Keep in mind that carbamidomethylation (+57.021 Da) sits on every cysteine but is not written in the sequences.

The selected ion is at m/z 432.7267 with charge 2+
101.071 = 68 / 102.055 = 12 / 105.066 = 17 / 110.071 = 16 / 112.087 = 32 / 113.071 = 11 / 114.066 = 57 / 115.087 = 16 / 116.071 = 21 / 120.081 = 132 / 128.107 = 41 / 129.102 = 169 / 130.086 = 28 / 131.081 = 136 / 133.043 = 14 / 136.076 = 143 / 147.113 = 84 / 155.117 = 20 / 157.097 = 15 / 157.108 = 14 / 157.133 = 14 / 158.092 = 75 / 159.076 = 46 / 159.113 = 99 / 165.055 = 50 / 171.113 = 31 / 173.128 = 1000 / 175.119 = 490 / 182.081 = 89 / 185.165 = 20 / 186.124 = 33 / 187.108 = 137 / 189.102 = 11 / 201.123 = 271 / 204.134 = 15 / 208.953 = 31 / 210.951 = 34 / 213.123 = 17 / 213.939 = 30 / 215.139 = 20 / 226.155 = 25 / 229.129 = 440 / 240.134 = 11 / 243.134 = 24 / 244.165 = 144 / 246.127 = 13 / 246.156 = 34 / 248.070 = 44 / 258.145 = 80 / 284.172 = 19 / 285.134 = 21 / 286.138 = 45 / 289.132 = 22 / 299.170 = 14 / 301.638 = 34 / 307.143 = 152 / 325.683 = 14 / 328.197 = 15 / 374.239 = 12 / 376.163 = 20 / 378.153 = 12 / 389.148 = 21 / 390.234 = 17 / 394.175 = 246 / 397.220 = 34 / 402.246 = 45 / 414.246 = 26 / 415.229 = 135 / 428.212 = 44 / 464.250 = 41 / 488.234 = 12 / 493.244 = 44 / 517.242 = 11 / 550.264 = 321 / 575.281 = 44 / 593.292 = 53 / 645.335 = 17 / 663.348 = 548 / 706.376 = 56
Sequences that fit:
1. SALEGYPK	likely, 80%
Identified fragments:
102.055,Imm-E
129.102,y1-18
130.086,y1-17
131.081,a2
136.076,Imm-Y
147.113,y1
159.076,b2
226.155,y2-18
244.165,y2
464.250,y4
575.281,y5-18
593.292,y5
706.376,y6

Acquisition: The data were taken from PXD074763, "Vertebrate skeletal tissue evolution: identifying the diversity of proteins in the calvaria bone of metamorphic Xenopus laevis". Species of origin: Xenopus laevis. Experimental condition: material: calvaria bone (frontoparietal); time: stage NF60 (metamorphic tadpole). Protein digestion was performed with trypsin. Instrument | Q Exactive HF-X. Charge deconvolution was applied to those fragments whose charge was readable.